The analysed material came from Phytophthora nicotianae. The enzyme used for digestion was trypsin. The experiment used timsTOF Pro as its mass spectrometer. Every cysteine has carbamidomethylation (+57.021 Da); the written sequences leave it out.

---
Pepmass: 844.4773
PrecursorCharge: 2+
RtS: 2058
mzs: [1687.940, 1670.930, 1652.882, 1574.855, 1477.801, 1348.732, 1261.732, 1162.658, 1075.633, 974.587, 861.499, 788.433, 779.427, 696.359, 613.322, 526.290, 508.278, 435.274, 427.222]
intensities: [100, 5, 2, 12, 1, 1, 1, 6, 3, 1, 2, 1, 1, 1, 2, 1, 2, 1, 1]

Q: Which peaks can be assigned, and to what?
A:
y3 +FIR: 435.274
y7: 861.499
y8 +I: 974.587
y9 +T: 1075.633
y10 +S: 1162.658
y11 +V: 1261.732
y13 +ES: 1477.801
y14 +P: 1574.855
b4: 427.222
b5 +V: 526.290
b6 +S: 613.322
y14-NH3++: 779.427
b5-H2O: 508.278
b7-H2O: 696.359
parent: 1687.940

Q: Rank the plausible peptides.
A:
1. LPESVSTINQALFIR - 0.99

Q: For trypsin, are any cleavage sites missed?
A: Missed cleavages: none.

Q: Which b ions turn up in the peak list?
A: b4, b5 and b6.

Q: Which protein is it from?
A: Mitochondrial inner membrane protease ATP23 (AM587_10002982, A0A0W8CG50), residues 288 to 302 (other genes whose proteins hold it: 2).

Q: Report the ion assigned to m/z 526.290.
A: The m/z 526.290 peak is b5, meaning the first 5 residues (LPESV), charge 1+.